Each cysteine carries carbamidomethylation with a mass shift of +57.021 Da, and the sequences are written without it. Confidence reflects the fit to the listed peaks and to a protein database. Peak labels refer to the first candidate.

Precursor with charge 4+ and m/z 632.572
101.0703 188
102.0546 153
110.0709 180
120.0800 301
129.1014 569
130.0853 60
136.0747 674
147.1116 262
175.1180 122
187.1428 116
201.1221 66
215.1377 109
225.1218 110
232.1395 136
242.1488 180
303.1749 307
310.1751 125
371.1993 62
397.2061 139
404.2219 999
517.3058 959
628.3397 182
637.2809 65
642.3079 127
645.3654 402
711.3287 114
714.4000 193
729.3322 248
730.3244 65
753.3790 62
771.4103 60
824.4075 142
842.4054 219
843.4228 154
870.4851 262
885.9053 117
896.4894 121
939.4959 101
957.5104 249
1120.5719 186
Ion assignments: y4 = 404.22, y5 = 517.31, imm Y = 136.07, y6 = 645.37, y3 = 303.17, b7 = 729.33, imm Q = 101.07, y6-NH3 = 628.34, b2 = 242.15, y14++ = 843.42, imm E = 102.05, b8-H2O = 824.41, y2 = 232.14, b6 = 642.31, y1 = 175.12, int. IT-CO = 187.14, b7-H2O = 711.33, b2-NH3 = 225.12, int. IT = 215.14, int. SL = 201.12, y13-NH3++ = 753.38
Proposed sequence: [+26.0157]-SKAEAESLYQSKYEELQITAGR
Match probability: 35%
Other candidates: -

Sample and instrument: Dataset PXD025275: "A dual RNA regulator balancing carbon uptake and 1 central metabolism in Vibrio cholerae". The biological source of the sample is Vibrio cholerae O1 biovar El Tor str. N16961. Protease for the digest: trypsin. Run on Q Exactive Plus, fragmented with HCD.